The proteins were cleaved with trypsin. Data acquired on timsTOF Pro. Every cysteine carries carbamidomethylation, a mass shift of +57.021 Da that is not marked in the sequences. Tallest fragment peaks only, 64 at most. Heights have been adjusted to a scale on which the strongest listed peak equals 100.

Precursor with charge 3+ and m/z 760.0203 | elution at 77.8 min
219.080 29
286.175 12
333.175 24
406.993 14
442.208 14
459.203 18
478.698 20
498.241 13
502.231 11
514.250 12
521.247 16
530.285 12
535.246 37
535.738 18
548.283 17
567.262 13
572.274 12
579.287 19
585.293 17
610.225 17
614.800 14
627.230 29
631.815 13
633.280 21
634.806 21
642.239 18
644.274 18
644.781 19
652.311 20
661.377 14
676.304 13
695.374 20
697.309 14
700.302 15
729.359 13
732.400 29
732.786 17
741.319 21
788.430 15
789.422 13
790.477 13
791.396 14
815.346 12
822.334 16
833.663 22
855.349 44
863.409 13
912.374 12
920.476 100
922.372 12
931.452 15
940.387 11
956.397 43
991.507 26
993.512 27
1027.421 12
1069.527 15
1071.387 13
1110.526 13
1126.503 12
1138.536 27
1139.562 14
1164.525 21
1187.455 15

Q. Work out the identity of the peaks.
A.
m/z 548.283: y4
m/z 661.377: y5 +L
m/z 732.400: y6 +A
m/z 920.476: y8 +GM
m/z 991.507: y9 +A
m/z 1138.536: y10 +M[Oxidation]
m/z 627.230: b6
m/z 855.349: b8 +ID
m/z 956.397: b9 +T
m/z 478.698: b9^2
m/z 535.246: b10^2 +L
m/z 644.274: b12^2 +AM[Oxidation]
m/z 286.175: int. TLA
m/z 644.781: b12^2 isotope

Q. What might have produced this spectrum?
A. HEASDSIDTLAM[Oxidation]AGMALQCLK 99%

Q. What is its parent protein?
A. Transcobalamin II (LOC115200189, A0A673ZT53, Salmo trutta), residues 185 to 205 (shared; other genes: 1).